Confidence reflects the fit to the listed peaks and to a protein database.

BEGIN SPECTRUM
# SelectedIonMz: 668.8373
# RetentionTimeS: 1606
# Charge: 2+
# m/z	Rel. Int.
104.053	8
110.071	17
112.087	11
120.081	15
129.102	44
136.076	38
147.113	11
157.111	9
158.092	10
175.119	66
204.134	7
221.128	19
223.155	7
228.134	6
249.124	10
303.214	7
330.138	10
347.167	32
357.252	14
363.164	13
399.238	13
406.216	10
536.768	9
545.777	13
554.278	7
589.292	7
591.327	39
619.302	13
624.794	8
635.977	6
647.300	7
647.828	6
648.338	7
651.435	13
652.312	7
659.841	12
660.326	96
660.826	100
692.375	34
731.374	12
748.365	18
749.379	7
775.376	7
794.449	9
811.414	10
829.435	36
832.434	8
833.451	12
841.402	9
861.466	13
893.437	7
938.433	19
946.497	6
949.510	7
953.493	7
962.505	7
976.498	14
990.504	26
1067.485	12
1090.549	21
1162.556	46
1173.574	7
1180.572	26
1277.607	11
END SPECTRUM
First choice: RIEYWIEGDR (0.99)
Modified residues: none
Elemental formula: C60H89N17O18
Precursor error: +2.2 ppm
Explained intensity: 51%
Backbone bonds with an ion: 8 of 9
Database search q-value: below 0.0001
Neutral mass: 1335.660 Da
Residues the ladder does not order: G8-D9
Marked peaks: 660.83 is precursor-NH3²⁺ 13C, 660.33 is precursor-NH3²⁺, 175.12 is y1, 1162.56 is b9, 136.08 is imm(Y), 347.17 is y3, 1180.57 is y9, 990.50 is b7, 938.43 is y7, 748.37 is b5, 399.24 is b3, 861.47 is b6, 659.84 is precursor-H2O²⁺, 1067.49 is y8, 112.09 is imm(R-NH3), 330.14 is y3-NH3, 158.09 is y1-NH3, 775.38 is y6, 589.29 is y5, 962.51 is a7

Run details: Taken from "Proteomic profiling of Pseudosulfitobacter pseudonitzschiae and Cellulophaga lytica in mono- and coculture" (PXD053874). Species in the dataset: Cellulophaga lytica and Pseudosulfitobacter pseudonitzschiae. Recorded for this sample: material: cells from agar colonies; medium: RMAR agar (1.2% agar). Peptides were produced with trypsin as the protease. Acquisition details: instrument Orbitrap Exploris 480, fragmentation HCD.